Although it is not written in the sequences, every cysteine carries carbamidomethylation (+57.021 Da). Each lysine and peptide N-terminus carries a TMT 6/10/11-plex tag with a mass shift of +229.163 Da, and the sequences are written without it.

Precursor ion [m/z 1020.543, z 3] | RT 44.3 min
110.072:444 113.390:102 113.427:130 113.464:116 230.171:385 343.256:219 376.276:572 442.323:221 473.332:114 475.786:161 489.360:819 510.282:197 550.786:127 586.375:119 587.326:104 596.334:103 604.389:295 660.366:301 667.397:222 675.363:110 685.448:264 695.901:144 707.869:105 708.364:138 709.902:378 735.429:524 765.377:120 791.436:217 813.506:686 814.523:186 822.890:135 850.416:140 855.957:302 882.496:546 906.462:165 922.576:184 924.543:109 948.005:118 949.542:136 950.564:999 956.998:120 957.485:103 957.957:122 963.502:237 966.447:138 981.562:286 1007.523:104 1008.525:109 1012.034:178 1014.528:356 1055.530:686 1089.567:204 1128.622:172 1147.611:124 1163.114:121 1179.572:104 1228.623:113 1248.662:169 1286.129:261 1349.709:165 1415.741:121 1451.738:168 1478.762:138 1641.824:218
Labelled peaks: 376.276 = y1 +K | 489.360 = y2 +I | 604.389 = y3 +D | 735.429 = y4 +M | 882.496 = y5 +F | 510.282 = y6++ +H | 1147.611 = y7 +Q | 1248.662 = y8 +T | 1349.709 = y9 +T | 675.363 = y9++ | 1478.762 = y10 +E | 1641.824 = y11 +Y | 1055.530 = y17++ | 906.462 = y23+++ | 343.256 = b1 +L | 442.323 = b2 +V | 586.375 = b4 +SG | 685.448 = b5 +V | 813.506 = b6 +Q | 950.564 = b7 +H | 475.786 = b7++ | 596.334 = b10++ +PGS | 660.366 = b12++ +AG | 709.902 = b13++ +V | 791.436 = b14++ +Y | 855.957 = b15++ +E | 956.998 = b17++ +TT | 1089.567 = b19++ +QH | 1228.623 = b21++ +FM | 1286.129 = b22++ +D | 1179.572 = y19-NH3++ | 948.005 = b17-H2O++ | 1012.034 = b18-H2O++ | 1014.528 = prec-H2O+++ | 110.072 = Imm-H | 230.171 = cleaved tag
Proposed peptides:
#1 LVSGVQHPGSAGVYETTQHFMDIK 0.99
Intensity explained: 73% | Cleavages seen: 19 of 23 | Order not fixed by the main ion series: S3-G4, P8-S10, A11-G12

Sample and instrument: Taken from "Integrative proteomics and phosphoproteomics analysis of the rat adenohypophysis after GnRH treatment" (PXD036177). Sample organism: Rattus norvegicus. The sample: material: adenohypophysis; multiplexed conditions: negative control and GnRH (gonadorelin) treated. Digest: trypsin. Instrument: Q Exactive HF; fragmentation: HCD.